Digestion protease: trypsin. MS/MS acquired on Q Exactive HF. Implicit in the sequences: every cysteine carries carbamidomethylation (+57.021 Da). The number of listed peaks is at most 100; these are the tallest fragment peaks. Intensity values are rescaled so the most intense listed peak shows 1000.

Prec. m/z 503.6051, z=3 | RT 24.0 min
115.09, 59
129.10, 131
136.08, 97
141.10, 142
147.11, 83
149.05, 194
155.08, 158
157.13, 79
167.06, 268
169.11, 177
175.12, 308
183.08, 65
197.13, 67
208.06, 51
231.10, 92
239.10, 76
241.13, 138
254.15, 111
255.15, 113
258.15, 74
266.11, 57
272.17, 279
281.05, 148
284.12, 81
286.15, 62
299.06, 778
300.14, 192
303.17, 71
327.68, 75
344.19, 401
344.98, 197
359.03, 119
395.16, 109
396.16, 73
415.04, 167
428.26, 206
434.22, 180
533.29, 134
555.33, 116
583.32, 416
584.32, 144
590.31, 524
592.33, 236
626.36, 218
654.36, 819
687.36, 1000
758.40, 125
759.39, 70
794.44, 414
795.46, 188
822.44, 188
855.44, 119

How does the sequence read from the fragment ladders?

The precursor sits at m/z 503.6051 with charge 3+, so the neutral mass is 1507.793 Da.

From the C-terminus, the y series, with water plus one proton (19.018) as its origin:
y1 175.12: +156.10 = R
y2 303.17: +128.05 = Q
y3 434.22: +131.05 = M
y4 533.29: +99.07 = V
y5 590.31: +57.02 = G
y6 687.36: +97.05 = P
y7 758.40: +71.04 = A
y8 855.44: +97.04 = P
Mass difference, last y ion to MH+: 653.36 = an unresolved gap

The b-ion series, read from the N-terminus, with a start of 1.007 (one proton):
b2 258.15: +257.14 = a gap, perhaps E + K, or R + T
b? 583.32: +325.17 = an unresolved gap
b? 654.36: +71.04 = A
b? 822.44: +168.08 = a gap, perhaps A + P

The steps fix {257.14}{325.17}APAPGVMQR, where a mass stands for residues that they leave open.

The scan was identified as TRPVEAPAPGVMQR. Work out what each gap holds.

The gap of 257.14 is TR, calculated 257.149.
The gap of 325.17 is PVE, calculated 325.164.
Peptide mass: 1507.793 Da (calculated).

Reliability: 99%
Fragment matches: 687.36 is y6+, 654.36 is b6+, 590.31 is y5+, 583.32 is b5+, 344.19 is y6++, 175.12 is y1+, 626.36 is a6+, 822.44 is b8+, 434.22 is y3+, 155.08 is int. PG, 241.13 is b2-NH3+, 533.29 is y4+, 758.40 is y7+, 855.44 is y8+, 254.15 is int. PGV, 327.68 is b6++, 258.15 is b2+, 303.17 is y2+, 197.13 is int. PV, 286.15 is y2-NH3+